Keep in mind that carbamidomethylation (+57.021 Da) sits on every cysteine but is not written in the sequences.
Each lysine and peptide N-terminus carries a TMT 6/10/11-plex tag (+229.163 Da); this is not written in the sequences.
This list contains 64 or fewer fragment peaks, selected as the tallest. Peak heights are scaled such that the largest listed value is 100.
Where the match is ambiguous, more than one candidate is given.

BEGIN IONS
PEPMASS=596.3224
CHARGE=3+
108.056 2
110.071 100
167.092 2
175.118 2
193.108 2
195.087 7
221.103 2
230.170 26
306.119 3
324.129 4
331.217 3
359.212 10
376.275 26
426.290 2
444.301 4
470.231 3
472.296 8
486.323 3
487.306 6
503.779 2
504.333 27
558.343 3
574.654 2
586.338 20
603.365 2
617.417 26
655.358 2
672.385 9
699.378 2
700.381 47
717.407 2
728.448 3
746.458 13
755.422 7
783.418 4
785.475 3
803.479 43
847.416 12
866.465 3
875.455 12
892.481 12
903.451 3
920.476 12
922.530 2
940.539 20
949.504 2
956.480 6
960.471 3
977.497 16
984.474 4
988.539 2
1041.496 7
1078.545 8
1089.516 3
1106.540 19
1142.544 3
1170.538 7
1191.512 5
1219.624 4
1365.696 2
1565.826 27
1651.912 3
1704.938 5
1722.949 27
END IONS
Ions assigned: 376.28 y1 +K | 504.33 y2 +Q | 617.42 y3 +L | 746.46 y4 +E | 803.48 y5 +G | 940.54 y6 +H | 359.21 b1 +E | 472.30 b2 +I | 586.34 b3 +N | 700.38 b4 +N | 847.42 b5 +M[+15.9949] | 984.47 b6 +H | 1041.50 b7 +G | 1170.54 b8 +E | 486.32 y2-H2O | 487.31 y2-NH3 | 728.45 y4-H2O | 785.48 y5-H2O | 922.53 y6-H2O | 783.42 b5-CH4SO | 920.48 b6-CH4SO | 977.50 b7-CH4SO | 1106.54 b8-CH4SO | 1219.62 b9-CH4SO | 331.22 a1 | 444.30 a2 | 558.34 a3 | 672.39 a4 | 956.48 a6 | 1142.54 a8 | 167.09 internal HG-CO | 195.09 internal HG | 306.12 internal HGE-H2O | 324.13 internal HGE | 110.07 immonium H | 230.17 intact tag
Assignment: EINNM[+15.9949]HGELQK - 99%
Elemental formula: C70[13C]8H129N19[15N]2O24S | Theoretical neutral mass: 1785.9449 Da | Matched intensity: 77% | Bond coverage: 10 of 10 | Neutral mass: 1785.945 Da | Residues the ladder does not order: none

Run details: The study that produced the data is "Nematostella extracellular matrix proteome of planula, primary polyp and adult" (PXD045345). This one is from Nematostella vectensis. Recorded for this sample: material: decellularized mesoglea (extracellular matrix). The proteins underwent trypsin digestion. Acquired on Q Exactive.